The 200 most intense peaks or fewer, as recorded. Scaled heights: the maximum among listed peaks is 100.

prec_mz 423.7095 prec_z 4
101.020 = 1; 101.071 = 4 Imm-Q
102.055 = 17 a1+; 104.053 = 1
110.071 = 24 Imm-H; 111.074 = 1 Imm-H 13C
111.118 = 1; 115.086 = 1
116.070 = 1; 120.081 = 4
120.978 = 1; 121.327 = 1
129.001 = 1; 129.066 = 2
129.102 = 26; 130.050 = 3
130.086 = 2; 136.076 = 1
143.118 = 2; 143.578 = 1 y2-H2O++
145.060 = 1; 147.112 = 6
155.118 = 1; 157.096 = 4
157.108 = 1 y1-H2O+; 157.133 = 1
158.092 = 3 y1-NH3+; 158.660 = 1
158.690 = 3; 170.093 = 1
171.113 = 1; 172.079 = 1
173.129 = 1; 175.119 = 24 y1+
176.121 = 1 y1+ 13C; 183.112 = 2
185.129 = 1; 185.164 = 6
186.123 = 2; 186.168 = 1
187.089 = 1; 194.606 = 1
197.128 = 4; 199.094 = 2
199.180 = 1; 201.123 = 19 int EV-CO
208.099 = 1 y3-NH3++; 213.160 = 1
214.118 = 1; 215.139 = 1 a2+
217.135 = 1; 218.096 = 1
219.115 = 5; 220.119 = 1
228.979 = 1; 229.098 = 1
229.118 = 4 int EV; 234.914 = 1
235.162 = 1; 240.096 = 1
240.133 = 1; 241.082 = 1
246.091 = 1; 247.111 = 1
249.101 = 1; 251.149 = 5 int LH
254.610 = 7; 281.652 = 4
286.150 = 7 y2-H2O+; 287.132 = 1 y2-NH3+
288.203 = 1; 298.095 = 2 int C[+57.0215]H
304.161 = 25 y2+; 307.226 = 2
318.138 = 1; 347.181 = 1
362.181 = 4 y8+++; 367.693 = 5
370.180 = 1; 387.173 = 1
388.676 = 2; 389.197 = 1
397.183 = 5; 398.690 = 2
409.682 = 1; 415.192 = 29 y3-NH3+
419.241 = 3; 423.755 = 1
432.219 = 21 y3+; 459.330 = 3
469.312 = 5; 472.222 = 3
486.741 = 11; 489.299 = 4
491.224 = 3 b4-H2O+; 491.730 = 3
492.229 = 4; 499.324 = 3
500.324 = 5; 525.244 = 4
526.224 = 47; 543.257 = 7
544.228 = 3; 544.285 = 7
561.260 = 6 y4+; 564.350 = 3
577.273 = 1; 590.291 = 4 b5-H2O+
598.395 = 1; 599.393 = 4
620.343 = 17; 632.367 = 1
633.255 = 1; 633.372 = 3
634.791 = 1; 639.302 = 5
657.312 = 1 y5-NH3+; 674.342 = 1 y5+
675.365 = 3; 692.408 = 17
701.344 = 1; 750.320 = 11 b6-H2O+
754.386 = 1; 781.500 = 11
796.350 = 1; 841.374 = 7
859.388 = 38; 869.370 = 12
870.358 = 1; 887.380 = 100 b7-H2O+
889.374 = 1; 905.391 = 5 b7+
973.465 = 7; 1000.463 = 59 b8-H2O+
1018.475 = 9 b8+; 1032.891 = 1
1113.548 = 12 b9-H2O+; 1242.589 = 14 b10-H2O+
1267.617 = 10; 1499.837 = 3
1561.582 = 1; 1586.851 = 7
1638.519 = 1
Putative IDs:
1. ELHEVC[+57.0215]HLLEQER, firm
Mods: carbamidomethylation on C6
Chemical formula: C71H114N22O24S
Mass error: -0.5 ppm
Backbone bonds with an ion: 7 of 12
From protein: Rab GTPase-binding effector protein 1 (RABEP1, Q15276)
Order not fixed by the main ion series: E1-V5, C6-H7

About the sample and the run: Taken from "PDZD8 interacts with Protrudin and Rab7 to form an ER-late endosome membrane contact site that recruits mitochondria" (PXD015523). Taxonomy: Homo sapiens. Conditions of this sample: strain: HCT116; material: cells; treatment: DSP crosslinking; extract: immunoprecipitation, on-bead tryptic digest. The digesting enzyme was trypsin. Spectrometer: Q Exactive Plus. Fragment m/z values are singly charged equivalents where a charge could be assigned, and as recorded otherwise.